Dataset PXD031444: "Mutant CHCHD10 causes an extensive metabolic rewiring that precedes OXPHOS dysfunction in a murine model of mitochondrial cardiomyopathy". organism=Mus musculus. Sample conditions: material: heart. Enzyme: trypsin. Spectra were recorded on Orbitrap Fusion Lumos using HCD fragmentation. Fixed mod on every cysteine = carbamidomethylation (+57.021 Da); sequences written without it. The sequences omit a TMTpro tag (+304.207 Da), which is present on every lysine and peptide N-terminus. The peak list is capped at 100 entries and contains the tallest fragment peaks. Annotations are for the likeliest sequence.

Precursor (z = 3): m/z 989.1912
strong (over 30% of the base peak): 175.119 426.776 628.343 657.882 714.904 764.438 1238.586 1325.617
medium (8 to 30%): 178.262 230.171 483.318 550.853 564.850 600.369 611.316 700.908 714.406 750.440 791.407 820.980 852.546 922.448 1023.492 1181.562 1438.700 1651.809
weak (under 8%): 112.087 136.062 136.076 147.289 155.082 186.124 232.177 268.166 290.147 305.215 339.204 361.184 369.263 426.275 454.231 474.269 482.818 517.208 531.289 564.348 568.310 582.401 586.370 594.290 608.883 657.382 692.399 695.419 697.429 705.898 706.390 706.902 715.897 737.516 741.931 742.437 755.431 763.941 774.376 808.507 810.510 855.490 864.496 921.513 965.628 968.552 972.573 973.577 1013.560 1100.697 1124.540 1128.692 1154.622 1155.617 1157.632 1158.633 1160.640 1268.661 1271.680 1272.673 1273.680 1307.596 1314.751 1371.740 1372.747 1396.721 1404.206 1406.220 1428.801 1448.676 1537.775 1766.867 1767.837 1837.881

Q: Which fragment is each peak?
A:
y1 +R: 175.12
y2 +D: 290.15
y3 +A: 361.18
y4 +I: 474.27
y5 +G: 531.29
y6 +P: 628.34
y7 +Y: 791.41
y8 +M: 922.45
y9 +T: 1023.49
y10 +T: 1124.54
y11 +G: 1181.56
y12 +G: 1238.59
y13 +S: 1325.62
y14 +L: 1438.70
y15 +V: 1537.78
y16 +N: 1651.81
y18 +AN(deam): 1837.88
b1 +K: 737.52
b1++: 369.26
b2 +D: 852.55
b2++: 426.78
b3 +L: 965.63
b3++: 483.32
b4 +Y: 1128.69
b4++: 564.85
b5++ +A: 600.37
b6 +N(deam): 1314.75
b6++: 657.88
b7 +N: 1428.80
b7++: 714.90
b8++ +V: 764.44
b9++ +L: 820.98
b10++ +S: 864.50
b12++ +GG: 921.51
y6-NH3: 611.32
y7-NH3: 774.38
y13-H2O: 1307.60
b7-H2O++: 705.90
b7-NH3++: 706.39
b8-H2O++: 755.43
b10-H2O++: 855.49
b14-H2O++: 1013.56
a4: 1100.70
int. PG: 155.08
int. PGI: 268.17
int. PGIA: 339.20
int. PGIAD: 454.23
imm(R-NH3): 112.09
imm(Y): 136.08
cleaved tag: 305.22

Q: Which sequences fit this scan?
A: KDLYAN(deam)NVLSGGTTMYPGIADR [99%]

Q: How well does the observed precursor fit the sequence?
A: The calculated m/z equals 989.1910; accordingly, the error equals +0.2 ppm.

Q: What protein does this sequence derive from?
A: Actin, aortic smooth muscle (Acta2, P62737), residues 293 to 314; the same sequence is also encoded elsewhere (other genes: 3).